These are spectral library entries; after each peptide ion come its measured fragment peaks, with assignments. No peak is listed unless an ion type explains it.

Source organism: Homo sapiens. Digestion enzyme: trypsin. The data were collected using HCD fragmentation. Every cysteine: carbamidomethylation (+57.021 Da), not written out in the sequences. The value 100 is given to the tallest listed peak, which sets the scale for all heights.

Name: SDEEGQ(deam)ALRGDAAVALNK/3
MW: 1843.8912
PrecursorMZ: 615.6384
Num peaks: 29
129.102 40 y1-H2O+
130.086 11 y1-NH3+
131.081 12 y2++
147.113 18 y1+
175.071 51 a2+
185.055 16 b2-H2O+
187.071 12 int(EG)
203.066 94 b2+
241.082 25 int(EE-H2O)
244.129 25 y2-NH3+
245.076 19 int(DE)
259.092 18 int(EE)
261.156 61 y2+
314.098 17 b3-H2O+
332.109 26 b3+
374.240 27 y3+
445.277 47 y4+
507.790 14 y10++
544.344 18 y5+
564.332 15 y11++
599.851 45 y12++
664.377 13 y13++
686.419 10 y7+
692.882 100 y14++
748.400 14 y15-H2O++
748.896 16 y15-H2O++ isotope
757.403 49 y15++
812.919 17 y16-H2O++
821.923 45 y16++
Est. probability: 0.99

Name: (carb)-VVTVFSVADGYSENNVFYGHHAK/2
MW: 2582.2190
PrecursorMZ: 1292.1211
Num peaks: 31
143.081 16 b1+
201.123 8 y2-NH3+
209.103 4 int(HA)
242.150 27 b2+
282.181 13 int(VTV-H2O)
300.191 5 int(VTV)
325.187 96 b3-H2O+
343.197 36 b3+
355.209 13 y3+
424.255 100 b4-H2O+
442.265 30 b4+
492.267 9 y4+
549.289 17 y5+
589.333 9 b5+
658.354 6 b6-H2O+
712.352 17 y6+
859.419 20 y7+
958.490 6 y8+
1072.533 6 y9+
1186.581 8 y10+
1315.621 5 y11+
1402.648 18 y12+
1565.707 4 y13+
1622.733 22 y14+
1720.744 4 y15-NH3+
1737.759 14 y15+
1791.777 5 y16-NH3+
1808.794 21 y16+
1907.853 6 y17+
1994.902 8 y18+
1995.902 12 y18+ isotope
Est. probability: 0.99

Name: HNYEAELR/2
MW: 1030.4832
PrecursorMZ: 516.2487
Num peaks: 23
110.071 100 immonium H
136.076 1 immonium Y
158.093 2 y1-NH3+
175.119 13 y1+
224.114 6 a2+
234.099 2 b2-H2O+
235.083 14 b2-NH3+
250.119 3 int(NY-CO)
252.108 37 b2+
271.176 2 y2-NH3+
278.112 2 int(NY)
288.202 35 y2+
397.163 12 b3-H2O+
415.173 2 b3+
488.282 14 y4+
507.242 3 prec-H2O++
507.736 15 prec-NH3++
544.213 3 b4+
617.324 18 y5+
744.293 8 b6+
780.387 59 y6+
877.404 17 y7-NH3+
894.427 78 y7+
Est. probability: 0.99

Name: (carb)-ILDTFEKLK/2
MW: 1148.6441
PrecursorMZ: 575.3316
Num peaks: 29
120.081 8 immonium F
129.102 100 a1+
130.086 6 y1-NH3+
147.113 9 y1+
157.097 38 b1+
221.128 4 int(TF-CO)
229.118 5 int(LD)
240.134 14 int(EK-H2O)
249.123 5 int(TF)
258.145 6 int(EK)
260.197 7 y2+
270.181 6 b2+
277.118 7 int(FE)
312.155 4 int(LDT-H2O)
330.166 6 int(LDT)
346.139 8 int(DTF-H2O)
364.150 4 int(DTF)
378.165 5 int(TFE)
388.291 16 y3+
405.213 4 int(FEK)
493.192 10 int(DTFE)
517.334 10 y4+
518.297 4 int(FEKL)
664.402 12 y5+
765.450 21 y6+
862.466 6 y7-H2O+
880.476 42 y7+
975.549 4 y8-H2O+
993.561 29 y8+
Est. probability: 0.99

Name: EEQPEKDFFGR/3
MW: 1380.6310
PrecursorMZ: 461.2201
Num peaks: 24
120.082 38 immonium F
175.120 14 y1+
199.109 23 int(PE-CO)
227.104 26 int(PE)
231.098 8 a2+
232.142 23 y2+
240.098 9 int(EQ-H2O)
241.083 43 b2-H2O+
258.110 12 int(EQ)
332.505 8 y8+++
369.142 22 b3-H2O+
379.211 46 y3+
385.204 13 y6++
440.720 8 y7-H2O++
449.727 10 y7++
470.224 11 int(PEKD)
498.254 100 y8++
526.280 45 y4+
553.276 22 y9-H2O++
553.774 39 y9-NH3++
641.307 52 y5+
769.403 48 y6+
838.362 9 b7-H2O+
898.447 34 y7+
Est. probability: 0.99